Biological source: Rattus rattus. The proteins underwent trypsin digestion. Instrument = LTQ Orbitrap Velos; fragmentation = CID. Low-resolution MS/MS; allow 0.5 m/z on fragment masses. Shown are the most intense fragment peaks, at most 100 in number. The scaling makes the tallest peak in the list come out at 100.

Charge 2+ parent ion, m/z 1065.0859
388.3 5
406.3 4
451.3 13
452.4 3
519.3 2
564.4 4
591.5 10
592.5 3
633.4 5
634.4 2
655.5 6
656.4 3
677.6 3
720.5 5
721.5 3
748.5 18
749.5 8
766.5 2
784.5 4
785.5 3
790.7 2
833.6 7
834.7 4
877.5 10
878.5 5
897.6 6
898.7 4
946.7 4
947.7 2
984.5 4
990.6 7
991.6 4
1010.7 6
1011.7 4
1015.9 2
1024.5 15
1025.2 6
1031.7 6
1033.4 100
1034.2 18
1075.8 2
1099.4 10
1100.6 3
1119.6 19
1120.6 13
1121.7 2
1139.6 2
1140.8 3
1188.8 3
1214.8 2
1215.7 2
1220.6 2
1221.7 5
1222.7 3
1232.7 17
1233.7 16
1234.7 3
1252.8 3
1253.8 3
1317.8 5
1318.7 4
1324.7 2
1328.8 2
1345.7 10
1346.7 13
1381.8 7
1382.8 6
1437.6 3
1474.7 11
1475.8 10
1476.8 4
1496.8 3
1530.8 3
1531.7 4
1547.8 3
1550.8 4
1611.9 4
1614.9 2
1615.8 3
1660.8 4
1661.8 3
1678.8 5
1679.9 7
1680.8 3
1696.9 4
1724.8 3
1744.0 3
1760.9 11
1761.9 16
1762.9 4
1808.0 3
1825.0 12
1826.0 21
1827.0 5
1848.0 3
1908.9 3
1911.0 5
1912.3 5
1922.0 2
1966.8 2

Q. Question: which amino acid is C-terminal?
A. Lysine (K)

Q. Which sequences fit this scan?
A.
* [iTRAQ8plex]-TLNDELEIIEGM[Oxidation]K[iTRAQ8plex] (secure, 99%)

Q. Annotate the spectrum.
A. b1 at 406.3; y1 at 451.3; y1 M+1 at 452.4; b2 at 519.3; b3 at 633.4; b3 M+1 at 634.4; y3 at 655.5; y3 M+1 at 656.4; a4 at 720.5; b4 at 748.5; b4 M+1 at 749.5; y4-H2O at 766.5; y4 at 784.5; y4 M+1 at 785.5; b5 at 877.5; b5 M+1 at 878.5; y5 at 897.6; y5 M+1 at 898.7; b6 at 990.6; b6 M+1 at 991.6; y6 at 1010.7; y6 M+1 at 1011.7; b7 at 1119.6; b7 M+1 at 1120.6; y7 at 1139.6; b8-H2O at 1214.8; b8-NH3 at 1215.7; b8 at 1232.7; y8 at 1252.8; b9-NH3 at 1328.8; b9 at 1345.7; y9 at 1381.8; y9 M+1 at 1382.8; b10 at 1474.7; b10 M+1 at 1475.8; y10 at 1496.8; b11 at 1531.7; b12-H2O at 1660.8; b12 at 1678.8